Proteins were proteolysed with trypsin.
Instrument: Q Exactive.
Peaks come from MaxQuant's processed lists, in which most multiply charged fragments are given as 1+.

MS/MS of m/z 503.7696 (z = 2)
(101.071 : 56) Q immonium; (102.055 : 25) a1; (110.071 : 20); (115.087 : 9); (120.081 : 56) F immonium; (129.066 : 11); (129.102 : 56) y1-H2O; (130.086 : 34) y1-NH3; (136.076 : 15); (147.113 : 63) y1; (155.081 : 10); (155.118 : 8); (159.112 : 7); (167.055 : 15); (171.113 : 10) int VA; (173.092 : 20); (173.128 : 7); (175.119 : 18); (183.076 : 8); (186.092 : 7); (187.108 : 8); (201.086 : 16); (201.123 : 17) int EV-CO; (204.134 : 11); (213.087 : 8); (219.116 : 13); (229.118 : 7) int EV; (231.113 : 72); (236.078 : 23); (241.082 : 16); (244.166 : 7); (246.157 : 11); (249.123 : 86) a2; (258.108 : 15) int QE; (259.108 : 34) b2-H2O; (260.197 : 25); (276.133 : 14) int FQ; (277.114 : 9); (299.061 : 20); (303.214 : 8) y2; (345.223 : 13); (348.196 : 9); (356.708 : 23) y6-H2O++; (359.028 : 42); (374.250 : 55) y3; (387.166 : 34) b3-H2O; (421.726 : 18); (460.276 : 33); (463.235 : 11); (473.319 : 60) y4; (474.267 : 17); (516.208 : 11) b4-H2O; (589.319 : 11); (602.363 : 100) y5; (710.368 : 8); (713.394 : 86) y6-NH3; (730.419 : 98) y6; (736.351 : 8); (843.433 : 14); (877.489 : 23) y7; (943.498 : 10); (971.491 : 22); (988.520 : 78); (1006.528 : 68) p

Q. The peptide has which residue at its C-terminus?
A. It is lysine (K).

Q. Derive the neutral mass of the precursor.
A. 1005.525 Da, calculated as (m/z − 1.00728) × 2.

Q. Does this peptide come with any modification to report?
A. No modification to report.

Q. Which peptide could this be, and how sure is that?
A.
  EFQEVARK [0.99]

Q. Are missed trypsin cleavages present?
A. The peptide has 1, after R7.